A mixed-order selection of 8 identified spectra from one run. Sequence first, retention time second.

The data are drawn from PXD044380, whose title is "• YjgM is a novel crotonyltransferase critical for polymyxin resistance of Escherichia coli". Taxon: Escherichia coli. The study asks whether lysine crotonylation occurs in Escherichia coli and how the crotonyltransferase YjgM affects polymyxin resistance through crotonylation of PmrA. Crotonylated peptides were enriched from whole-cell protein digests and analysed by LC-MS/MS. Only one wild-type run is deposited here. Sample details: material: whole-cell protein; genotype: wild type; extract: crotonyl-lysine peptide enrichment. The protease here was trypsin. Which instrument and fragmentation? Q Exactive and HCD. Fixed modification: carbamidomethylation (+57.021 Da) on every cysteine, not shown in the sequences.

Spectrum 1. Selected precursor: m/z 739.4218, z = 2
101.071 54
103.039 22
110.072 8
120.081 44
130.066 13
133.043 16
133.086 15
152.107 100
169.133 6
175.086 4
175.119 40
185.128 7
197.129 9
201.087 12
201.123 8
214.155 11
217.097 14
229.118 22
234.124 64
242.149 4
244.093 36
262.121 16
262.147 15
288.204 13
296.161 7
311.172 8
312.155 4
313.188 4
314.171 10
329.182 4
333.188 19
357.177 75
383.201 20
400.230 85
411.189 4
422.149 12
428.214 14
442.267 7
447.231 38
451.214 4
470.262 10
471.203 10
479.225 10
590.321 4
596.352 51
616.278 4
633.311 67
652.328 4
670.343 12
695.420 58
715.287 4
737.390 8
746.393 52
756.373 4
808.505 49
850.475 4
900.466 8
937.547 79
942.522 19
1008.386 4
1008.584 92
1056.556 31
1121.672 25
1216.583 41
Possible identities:
* LDQLAEIVK(+68.03)PQR (0.99)
Explained peaks:
101.071 54 imm Q
103.039 22 ?
110.072 8 ?
120.081 44 ?
130.066 13 ?
133.043 16 ?
133.086 15 ?
152.107 100 ?
169.133 6 ?
175.086 4 ?
175.119 40 y1+
185.128 7 int(LA)
197.129 9 ?
201.087 12 int(AE)
201.123 8 a2+
214.155 11 int(QL-CO)
217.097 14 ?
229.118 22 b2+
234.124 64 ?
242.149 4 int(QL)
244.093 36 int(DQ)
262.121 16 ?
262.147 15 ?
288.204 13 ?
296.161 7 int(LAE-H2O)
311.172 8 ?
312.155 4 ?
313.188 4 int(QLA)
314.171 10 int(LAE)
329.182 4 a3+
333.188 19 ?
357.177 75 b3+
383.201 20 y3-NH3+
400.230 85 y3+
411.189 4 ?
422.149 12 ?
428.214 14 int(DQLA)
442.267 7 a4+
447.231 38 ?
451.214 4 ?
470.262 10 b4+
471.203 10 ?
479.225 10 ?
590.321 4 ?
596.352 51 y4+
616.278 4 ?
633.311 67 ?
652.328 4 b6-H2O+
670.343 12 b6+
695.420 58 y5+
715.287 4 ?
737.390 8 ?
746.393 52 ?
756.373 4 ?
808.505 49 y6+
850.475 4 ?
900.466 8 ?
937.547 79 y7+
942.522 19 ?
1008.386 4 ?
1008.584 92 y8+
1056.556 31 ?
1121.672 25 y9+
1216.583 41 ?
RT: 30.6 min

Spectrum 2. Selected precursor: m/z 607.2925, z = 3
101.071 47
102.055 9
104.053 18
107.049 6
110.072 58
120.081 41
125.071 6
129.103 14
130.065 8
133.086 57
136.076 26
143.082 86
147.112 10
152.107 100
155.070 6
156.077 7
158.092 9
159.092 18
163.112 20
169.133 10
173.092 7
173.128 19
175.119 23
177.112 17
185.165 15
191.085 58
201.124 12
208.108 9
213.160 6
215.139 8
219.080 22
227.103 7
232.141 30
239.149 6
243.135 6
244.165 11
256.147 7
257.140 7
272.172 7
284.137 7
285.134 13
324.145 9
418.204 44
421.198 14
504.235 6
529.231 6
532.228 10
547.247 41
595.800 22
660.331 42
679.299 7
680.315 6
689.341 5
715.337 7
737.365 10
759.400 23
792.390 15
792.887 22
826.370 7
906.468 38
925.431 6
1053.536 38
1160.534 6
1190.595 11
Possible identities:
* SMQPWHFFVIEGEGR (0.99)
Explained peaks:
101.071 47 imm Q
102.055 9 imm E
104.053 18 imm M
107.049 6 ?
110.072 58 imm H
120.081 41 imm F
125.071 6 ?
129.103 14 ?
130.065 8 ?
133.086 57 ?
136.076 26 ?
143.082 86 ?
147.112 10 ?
152.107 100 ?
155.070 6 ?
156.077 7 ?
158.092 9 y1-NH3+
159.092 18 imm W
163.112 20 ?
169.133 10 ?
173.092 7 ?
173.128 19 ?
175.119 23 y1+
177.112 17 ?
185.165 15 int(VI-CO)
191.085 58 a2+
201.124 12 ?
208.108 9 ?
213.160 6 int(VI)
215.139 8 int(IE-CO)
219.080 22 b2+
227.103 7 ?
232.141 30 y2+
239.149 6 ?
243.135 6 int(IE)
244.165 11 ?
256.147 7 ?
257.140 7 int(HF-CO)
272.172 7 ?
284.137 7 int(PW)
285.134 13 int(HF)
324.145 9 int(WH)
418.204 44 y4+
421.198 14 int(PWH)
504.235 6 ?
529.231 6 y5-H2O+
532.228 10 ?
547.247 41 y5+
595.800 22 y10++
660.331 42 y6+
679.299 7 ?
680.315 6 ?
689.341 5 ?
715.337 7 int(PWHFF)
737.365 10 y12++
759.400 23 y7+
792.390 15 y13-H2O++
792.887 22 y13-NH3++
826.370 7 ?
906.468 38 y8+
925.431 6 ?
1053.536 38 y9+
1160.534 6 b9+
1190.595 11 y10+
RT: 38.2 min

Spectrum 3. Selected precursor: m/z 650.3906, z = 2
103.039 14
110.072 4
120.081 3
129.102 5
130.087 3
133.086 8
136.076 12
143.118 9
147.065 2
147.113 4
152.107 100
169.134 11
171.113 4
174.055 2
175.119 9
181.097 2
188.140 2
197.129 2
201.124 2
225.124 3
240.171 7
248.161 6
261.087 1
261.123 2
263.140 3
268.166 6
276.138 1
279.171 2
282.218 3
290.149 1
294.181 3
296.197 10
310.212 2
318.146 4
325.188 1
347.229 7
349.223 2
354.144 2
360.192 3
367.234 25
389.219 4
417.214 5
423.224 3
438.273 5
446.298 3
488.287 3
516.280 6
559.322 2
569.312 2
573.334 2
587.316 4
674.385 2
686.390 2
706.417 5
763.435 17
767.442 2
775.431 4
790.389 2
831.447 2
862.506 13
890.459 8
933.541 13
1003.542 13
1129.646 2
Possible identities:
* GLK(+68.03)AVGPYVVTK (0.99)
Explained peaks:
103.039 14 ?
110.072 4 ?
120.081 3 ?
129.102 5 y1-H2O+
130.087 3 y1-NH3+
133.086 8 ?
136.076 12 imm Y
143.118 9 a2+
147.065 2 ?
147.113 4 y1+
152.107 100 ?
169.134 11 ?
171.113 4 b2+
174.055 2 ?
175.119 9 ?
181.097 2 ?
188.140 2 ?
197.129 2 ?
201.124 2 ?
225.124 3 ?
240.171 7 ?
248.161 6 y2+
261.087 1 ?
261.123 2 ?
263.140 3 ?
268.166 6 ?
276.138 1 ?
279.171 2 ?
282.218 3 ?
290.149 1 ?
294.181 3 ?
296.197 10 ?
310.212 2 ?
318.146 4 int(GPY)
325.188 1 int(AVGP)
347.229 7 y3+
349.223 2 b3-H2O+
354.144 2 ?
360.192 3 int(PYV)
367.234 25 b3+
389.219 4 ?
417.214 5 int(VGPY)
423.224 3 ?
438.273 5 b4+
446.298 3 y4+
488.287 3 ?
516.280 6 ?
559.322 2 ?
569.312 2 ?
573.334 2 ?
587.316 4 ?
674.385 2 b7-NH3+
686.390 2 ?
706.417 5 y6+
763.435 17 y7+
767.442 2 ?
775.431 4 ?
790.389 2 ?
831.447 2 ?
862.506 13 y8+
890.459 8 ?
933.541 13 y9+
1003.542 13 ?
1129.646 2 ?
RT: 25.8 min

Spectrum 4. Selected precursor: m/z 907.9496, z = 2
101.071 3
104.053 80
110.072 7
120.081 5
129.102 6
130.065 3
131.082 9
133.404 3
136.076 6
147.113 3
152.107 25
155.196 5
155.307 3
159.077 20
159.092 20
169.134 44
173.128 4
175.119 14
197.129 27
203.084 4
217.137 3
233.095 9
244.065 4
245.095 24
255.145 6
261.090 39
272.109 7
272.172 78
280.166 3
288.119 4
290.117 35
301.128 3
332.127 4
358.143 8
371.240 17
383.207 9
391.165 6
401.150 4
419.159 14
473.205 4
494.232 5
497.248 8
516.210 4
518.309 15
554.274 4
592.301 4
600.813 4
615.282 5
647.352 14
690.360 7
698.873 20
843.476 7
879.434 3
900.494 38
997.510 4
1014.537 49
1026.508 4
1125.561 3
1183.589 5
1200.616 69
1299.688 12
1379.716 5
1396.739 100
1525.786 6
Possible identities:
* SAMEPVWNGK(+68.03)EFVPR (0.99)
Explained peaks:
101.071 3 ?
104.053 80 imm M
110.072 7 ?
120.081 5 imm F
129.102 6 ?
130.065 3 ?
131.082 9 a2+
133.404 3 ?
136.076 6 ?
147.113 3 ?
152.107 25 ?
155.196 5 ?
155.307 3 ?
159.077 20 b2+
159.092 20 imm W
169.134 44 int(PV-CO)
173.128 4 ?
175.119 14 y1+
197.129 27 int(PV)
203.084 4 int(AM)
217.137 3 ?
233.095 9 int(ME-CO)
244.065 4 ?
245.095 24 ?
255.145 6 y2-NH3+
261.090 39 int(ME)
272.109 7 b3-H2O+
272.172 78 y2+
280.166 3 ?
288.119 4 ?
290.117 35 b3+
301.128 3 int(WN)
332.127 4 int(AME)
358.143 8 int(MEP)
371.240 17 y3+
383.207 9 int(PVW)
391.165 6 a4+
401.150 4 b4-H2O+
419.159 14 b4+
473.205 4 ?
494.232 5 ?
497.248 8 int(PVWN)
516.210 4 b5+
518.309 15 y4+
554.274 4 int(WNGK(+68.03))
592.301 4 y9-NH3++
600.813 4 y9++
615.282 5 b6+
647.352 14 y5+
690.360 7 y11-NH3++
698.873 20 y11++
843.476 7 y6+
879.434 3 ?
900.494 38 y7+
997.510 4 y8-NH3+
1014.537 49 y8+
1026.508 4 ?
1125.561 3 ?
1183.589 5 y9-NH3+
1200.616 69 y9+
1299.688 12 y10+
1379.716 5 y11-NH3+
1396.739 100 y11+
1525.786 6 y12+
RT: 37.7 min

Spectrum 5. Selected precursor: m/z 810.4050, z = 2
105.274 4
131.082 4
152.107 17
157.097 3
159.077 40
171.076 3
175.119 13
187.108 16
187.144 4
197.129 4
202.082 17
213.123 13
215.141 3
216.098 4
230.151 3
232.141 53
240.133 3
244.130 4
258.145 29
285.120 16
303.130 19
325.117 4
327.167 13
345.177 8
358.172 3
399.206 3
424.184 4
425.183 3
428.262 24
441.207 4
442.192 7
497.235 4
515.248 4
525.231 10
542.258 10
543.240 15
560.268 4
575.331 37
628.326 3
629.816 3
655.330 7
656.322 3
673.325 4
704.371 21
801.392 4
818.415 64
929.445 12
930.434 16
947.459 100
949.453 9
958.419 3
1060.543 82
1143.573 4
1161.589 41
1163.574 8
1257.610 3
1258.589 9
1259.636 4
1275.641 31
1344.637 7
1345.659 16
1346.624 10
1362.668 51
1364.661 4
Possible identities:
* TGVSNTLENEFK(+68.03)GR (0.99)
Explained peaks:
105.274 4 ?
131.082 4 a2+
152.107 17 ?
157.097 3 int(GV)
159.077 40 b2+
171.076 3 ?
175.119 13 y1+
187.108 16 int(VS)
187.144 4 int(TL-CO)
197.129 4 int(TL-H2O)
202.082 17 int(SN)
213.123 13 ?
215.141 3 int(TL)
216.098 4 int(NT)
230.151 3 a3+
232.141 53 y2+
240.133 3 b3-H2O+
244.130 4 int(GVS)
258.145 29 b3+
285.120 16 int(SNT-H2O)
303.130 19 int(SNT)
325.117 4 ?
327.167 13 b4-H2O+
345.177 8 b4+
358.172 3 int(GVSN)
399.206 3 ?
424.184 4 ?
425.183 3 ?
428.262 24 y3+
441.207 4 b5-H2O+
442.192 7 b5-NH3+
497.235 4 ?
515.248 4 ?
525.231 10 ?
542.258 10 b6-H2O+
543.240 15 b6-NH3+
560.268 4 b6+
575.331 37 y4+
628.326 3 ?
629.816 3 ?
655.330 7 ?
656.322 3 b7-NH3+
673.325 4 y11-NH3++
704.371 21 y5+
801.392 4 ?
818.415 64 y6+
929.445 12 y7-H2O+
930.434 16 y7-NH3+
947.459 100 y7+
949.453 9 ?
958.419 3 ?
1060.543 82 y8+
1143.573 4 y9-H2O+
1161.589 41 y9+
1163.574 8 ?
1257.610 3 ?
1258.589 9 ?
1259.636 4 ?
1275.641 31 y10+
1344.637 7 ?
1345.659 16 ?
1346.624 10 ?
1362.668 51 y11+
1364.661 4 ?
RT: 26.2 min

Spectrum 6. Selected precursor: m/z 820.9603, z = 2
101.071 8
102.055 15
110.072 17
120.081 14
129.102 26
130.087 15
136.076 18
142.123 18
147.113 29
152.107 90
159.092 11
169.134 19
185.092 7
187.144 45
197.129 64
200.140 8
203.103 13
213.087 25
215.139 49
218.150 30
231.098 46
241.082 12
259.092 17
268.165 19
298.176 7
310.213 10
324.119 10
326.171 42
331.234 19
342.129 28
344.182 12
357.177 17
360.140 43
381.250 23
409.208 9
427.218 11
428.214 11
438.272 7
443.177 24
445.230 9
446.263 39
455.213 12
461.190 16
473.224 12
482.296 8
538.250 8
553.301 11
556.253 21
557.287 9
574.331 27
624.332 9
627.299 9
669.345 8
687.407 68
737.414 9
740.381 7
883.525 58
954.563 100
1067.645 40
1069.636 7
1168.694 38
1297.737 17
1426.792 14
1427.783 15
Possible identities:
* ITEETLAK(+68.03)LQDLAK (0.99)
Explained peaks:
101.071 8 imm Q
102.055 15 imm E
110.072 17 ?
120.081 14 ?
129.102 26 y1-H2O+
130.087 15 y1-NH3+
136.076 18 ?
142.123 18 ?
147.113 29 y1+
152.107 90 ?
159.092 11 ?
169.134 19 ?
185.092 7 ?
187.144 45 a2+
197.129 64 b2-H2O+
200.140 8 y2-H2O+
203.103 13 int(TE-CO)
213.087 25 int(TE-H2O)
215.139 49 b2+
218.150 30 y2+
231.098 46 int(TE)
241.082 12 int(EE-H2O)
259.092 17 int(EE)
268.165 19 int(AK(+68.03))
298.176 7 ?
310.213 10 int(K(+68.03)L)
324.119 10 ?
326.171 42 b3-H2O+
331.234 19 y3+
342.129 28 int(TEE-H2O)
344.182 12 b3+
357.177 17 int(LQD)
360.140 43 int(TEE)
381.250 23 int(LAK(+68.03))
409.208 9 ?
427.218 11 ?
428.214 11 int(QDLA)
438.272 7 int(K(+68.03)LQ)
443.177 24 ?
445.230 9 a4+
446.263 39 y4+
455.213 12 b4-H2O+
461.190 16 int(TEET)
473.224 12 b4+
482.296 8 int(TLAK(+68.03))
538.250 8 ?
553.301 11 int(K(+68.03)LQD)
556.253 21 ?
557.287 9 ?
574.331 27 ?
624.332 9 ?
627.299 9 ?
669.345 8 b6-H2O+
687.407 68 y6+
737.414 9 ?
740.381 7 b7-H2O+
883.525 58 y7+
954.563 100 y8+
1067.645 40 y9+
1069.636 7 ?
1168.694 38 y10+
1297.737 17 y11+
1426.792 14 y12+
1427.783 15 y12+ isotope
RT: 42.7 min

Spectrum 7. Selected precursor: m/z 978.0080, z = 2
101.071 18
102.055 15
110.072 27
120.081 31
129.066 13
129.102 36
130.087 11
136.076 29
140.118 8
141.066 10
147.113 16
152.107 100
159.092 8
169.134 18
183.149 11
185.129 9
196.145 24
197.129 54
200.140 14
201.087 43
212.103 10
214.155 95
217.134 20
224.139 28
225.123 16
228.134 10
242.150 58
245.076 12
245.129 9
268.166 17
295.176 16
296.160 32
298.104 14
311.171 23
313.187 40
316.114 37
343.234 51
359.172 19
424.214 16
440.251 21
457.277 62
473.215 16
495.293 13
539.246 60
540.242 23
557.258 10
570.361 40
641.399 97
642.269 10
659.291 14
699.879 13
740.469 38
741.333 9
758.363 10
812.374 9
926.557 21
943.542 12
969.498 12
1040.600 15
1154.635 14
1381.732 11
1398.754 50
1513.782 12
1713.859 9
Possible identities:
* QLAEDPFNNWVALNK(+68.03)K (0.99)
Explained peaks:
101.071 18 a1+
102.055 15 imm E
110.072 27 ?
120.081 31 imm F
129.066 13 ?
129.102 36 y1-H2O+
130.087 11 y1-NH3+
136.076 29 ?
140.118 8 ?
141.066 10 ?
147.113 16 y1+
152.107 100 ?
159.092 8 imm W
169.134 18 ?
183.149 11 ?
185.129 9 int(LA)
196.145 24 ?
197.129 54 ?
200.140 14 int(LN-CO)
201.087 43 int(AE)
212.103 10 ?
214.155 95 a2+
217.134 20 int(PF-CO)
224.139 28 b2-H2O+
225.123 16 b2-NH3+
228.134 10 int(LN)
242.150 58 b2+
245.076 12 int(ED)
245.129 9 int(PF)
268.166 17 ?
295.176 16 b3-H2O+
296.160 32 b3-NH3+
298.104 14 int(AED-H2O)
311.171 23 int(NK(+68.03))
313.187 40 b3+
316.114 37 int(AED)
343.234 51 y2+
359.172 19 int(PFN)
424.214 16 ?
440.251 21 y3-NH3+
457.277 62 y3+
473.215 16 int(PFNN)
495.293 13 int(ALNK(+68.03))
539.246 60 b5-H2O+
540.242 23 ?
557.258 10 b5+
570.361 40 y4+
641.399 97 y5+
642.269 10 ?
659.291 14 int(PFNNW)
699.879 13 y11++
740.469 38 y6+
741.333 9 ?
758.363 10 int(PFNNWV)
812.374 9 ?
926.557 21 ?
943.542 12 ?
969.498 12 precursor-NH3++
1040.600 15 y8+
1154.635 14 y9+
1381.732 11 y11-NH3+
1398.754 50 y11+
1513.782 12 y12+
1713.859 9 y14+
RT: 43.6 min

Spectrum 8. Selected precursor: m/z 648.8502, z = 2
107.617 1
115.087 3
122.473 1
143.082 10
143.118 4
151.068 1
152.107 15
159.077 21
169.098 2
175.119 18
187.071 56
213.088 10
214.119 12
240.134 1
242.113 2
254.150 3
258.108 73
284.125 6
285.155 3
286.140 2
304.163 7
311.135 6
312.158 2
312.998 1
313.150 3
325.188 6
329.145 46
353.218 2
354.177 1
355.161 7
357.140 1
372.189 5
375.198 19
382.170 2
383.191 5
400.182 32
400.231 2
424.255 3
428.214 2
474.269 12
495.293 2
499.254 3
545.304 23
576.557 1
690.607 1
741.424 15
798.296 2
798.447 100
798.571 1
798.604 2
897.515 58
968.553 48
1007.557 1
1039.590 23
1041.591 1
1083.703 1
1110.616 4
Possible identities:
* DAAAAVGK(+68.03)AVAER (0.99)
Explained peaks:
107.617 1 ?
115.087 3 int(AA-CO)
122.473 1 ?
143.082 10 int(AA)
143.118 4 ?
151.068 1 ?
152.107 15 ?
159.077 21 a2+
169.098 2 ?
175.119 18 y1+
187.071 56 b2+
213.088 10 ?
214.119 12 int(AAA)
240.134 1 ?
242.113 2 ?
254.150 3 int(GK(+68.03))
258.108 73 b3+
284.125 6 ?
285.155 3 int(AAAA)
286.140 2 ?
304.163 7 y2+
311.135 6 b4-H2O+
312.158 2 ?
312.998 1 ?
313.150 3 ?
325.188 6 int(GK(+68.03)A)
329.145 46 b4+
353.218 2 int(VGK(+68.03))
354.177 1 ?
355.161 7 ?
357.140 1 ?
372.189 5 a5+
375.198 19 y3+
382.170 2 b5-H2O+
383.191 5 ?
400.182 32 b5+
400.231 2 ?
424.255 3 int(AVGK(+68.03))
428.214 2 ?
474.269 12 y4+
495.293 2 ?
499.254 3 b6+
545.304 23 y5+
576.557 1 ?
690.607 1 ?
741.424 15 y6+
798.296 2 ?
798.447 100 y7+
798.571 1 ?
798.604 2 ?
897.515 58 y8+
968.553 48 y9+
1007.557 1 ?
1039.590 23 y10+
1041.591 1 ?
1083.703 1 ?
1110.616 4 y11+
RT: 17.6 min